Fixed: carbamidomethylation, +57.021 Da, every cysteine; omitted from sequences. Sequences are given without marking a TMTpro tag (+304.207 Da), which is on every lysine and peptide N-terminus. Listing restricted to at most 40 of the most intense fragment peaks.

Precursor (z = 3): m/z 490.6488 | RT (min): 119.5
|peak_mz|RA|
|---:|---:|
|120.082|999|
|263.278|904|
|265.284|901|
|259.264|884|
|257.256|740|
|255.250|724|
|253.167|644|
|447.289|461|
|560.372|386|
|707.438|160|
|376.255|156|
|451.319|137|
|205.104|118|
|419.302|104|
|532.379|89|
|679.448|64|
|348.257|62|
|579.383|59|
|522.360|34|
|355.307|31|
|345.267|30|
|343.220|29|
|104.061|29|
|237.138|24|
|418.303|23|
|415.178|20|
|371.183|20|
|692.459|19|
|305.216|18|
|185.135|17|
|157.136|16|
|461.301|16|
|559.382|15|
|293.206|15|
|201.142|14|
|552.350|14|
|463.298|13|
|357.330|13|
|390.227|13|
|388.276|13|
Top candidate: AALFALQK
Match confidence: 99%
Modifications: only the fixed ones
Matched intensity: 34%
Backbone bonds with an ion: 7 of 7
From protein: Methionine synthase (Mtr, G3HWD4)
Measured neutral mass: 1468.925 Da
Stretches of unproven order: none
Fragment ions: {"y1": 451.319, "y2": 579.383, "y3": 692.459, "b1": 376.255, "b2": 447.289, "b3": 560.372, "b4": 707.438, "a1": 348.257, "a2": 419.302, "a3": 532.379, "a4": 679.448, "imm F": 120.082, "tag ion": 305.216}

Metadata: Species: Cricetulus griseus. Sample conditions: run type: fraction series; strain: CHO-K1 GS; material: cells; extract: tryptic peptides, high pH reversed-phase fraction; fraction: fraction 4. Proteins were subjected to digestion with trypsin. The instrument used was timsTOF Pro.